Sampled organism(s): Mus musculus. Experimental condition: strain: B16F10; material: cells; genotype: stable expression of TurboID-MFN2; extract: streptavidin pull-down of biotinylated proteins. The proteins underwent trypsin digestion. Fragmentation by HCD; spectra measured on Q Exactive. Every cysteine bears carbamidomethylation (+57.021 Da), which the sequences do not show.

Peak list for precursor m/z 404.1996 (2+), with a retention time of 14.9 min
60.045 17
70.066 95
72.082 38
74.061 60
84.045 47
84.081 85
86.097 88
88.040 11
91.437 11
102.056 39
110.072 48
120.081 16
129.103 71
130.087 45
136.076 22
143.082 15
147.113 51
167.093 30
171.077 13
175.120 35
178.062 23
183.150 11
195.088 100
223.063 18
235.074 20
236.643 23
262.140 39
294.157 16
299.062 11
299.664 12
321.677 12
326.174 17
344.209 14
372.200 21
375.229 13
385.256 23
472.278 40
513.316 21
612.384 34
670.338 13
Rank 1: M(+15.99)STPIDK (confidence 0.99)
PTMs: oxidation on M1
Formula: C33H58N8O13S
Source protein: Serine/threonine-protein kinase RIO1 (Riok1, Q922Q2)
Residues: 104-110
Organism: Mus musculus
Peak identities:
60.045 17 Imm-S
70.066 95 Imm-P
72.082 38 unassigned
74.061 60 Imm-T
84.045 47 unassigned
84.081 85 Imm-K-NH3
86.097 88 Imm-L/I
88.040 11 Imm-D
91.437 11 unassigned
102.056 39 unassigned
110.072 48 unassigned
120.081 16 unassigned
129.103 71 y1-H2O
130.087 45 y1-NH3
136.076 22 unassigned
143.082 15 unassigned
147.113 51 y1
167.093 30 unassigned
171.077 13 b2-CH4SO
175.120 35 unassigned
178.062 23 unassigned
183.150 11 unassigned
195.088 100 unassigned
223.063 18 unassigned
235.074 20 b2
236.643 23 y4^2+
262.140 39 y2
294.157 16 unassigned
299.062 11 unassigned
299.664 12 unassigned
321.677 12 y6-H2O^2+
326.174 17 int. PID
344.209 14 unassigned
372.200 21 precursor-CH4SO^2+
375.229 13 y3
385.256 23 unassigned
472.278 40 y4
513.316 21 unassigned
612.384 34 unassigned
670.338 13 unassigned
Likely co-fragmented peptide: GHVQPIR, charge 2, m/z 403.73; its peaks: y1 175.120, b2 195.088, b3 294.157, y3 385.256, y4 513.316, y5 612.384